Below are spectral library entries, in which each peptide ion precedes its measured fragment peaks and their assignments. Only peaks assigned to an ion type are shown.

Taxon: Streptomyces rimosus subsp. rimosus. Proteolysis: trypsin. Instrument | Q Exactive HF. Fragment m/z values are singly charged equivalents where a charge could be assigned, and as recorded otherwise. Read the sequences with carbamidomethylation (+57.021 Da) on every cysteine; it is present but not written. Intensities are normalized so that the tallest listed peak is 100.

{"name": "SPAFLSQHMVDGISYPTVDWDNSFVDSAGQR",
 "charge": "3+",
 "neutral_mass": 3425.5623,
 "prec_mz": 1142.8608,
 "mz": [256.130, 280.166, 298.176, 360.199, 375.204, 403.198, 413.204, 431.240, 516.284, 518.270, 599.286, 633.296, 714.310, 732.365, 879.434, 966.467, 999.472, 1063.484, 1070.544, 1080.510, 1098.543, 1178.516, 1195.539, 1213.570, 1252.576, 1270.591, 1355.680, 1364.595, 1365.669, 1381.618, 1383.668, 1452.696, 1470.707, 1479.618, 1496.642, 1595.714, 1605.770, 1615.759, 1633.769, 1696.759, 1775.797, 1793.812, 1956.880, 2043.919],
 "intensity": [7, 7, 3, 10, 4, 7, 26, 6, 5, 42, 4, 28, 9, 22, 23, 21, 17, 8, 4, 45, 21, 7, 49, 28, 3, 37, 16, 3, 3, 42, 46, 51, 23, 8, 76, 19, 8, 30, 30, 14, 20, 100, 5, 8],
 "label": ["b3+", "internal-PTV-H2O", "internal-PTV", "y3+", "a4+", "b4+", "internal-PTVD", "y4+", "b5+", "y5+", "internal-PTVDW", "y6+", "internal-PTVDWD", "y7+", "y8+", "y9+", "b9+", "y10-NH3+", "a10+", "y10+", "b10+", "y11-NH3+", "y11+", "b11+", "b12-H2O+", "b12+", "a13+", "y12-NH3+", "b13-H2O+", "y12+", "b13+", "b14-H2O+", "b14+", "y13-NH3+", "y13+", "y14+", "a15+", "b15-H2O+", "b15+", "y15+", "y16-H2O+", "y16+", "y17+", "y18+"]}
Assignment confidence: 99%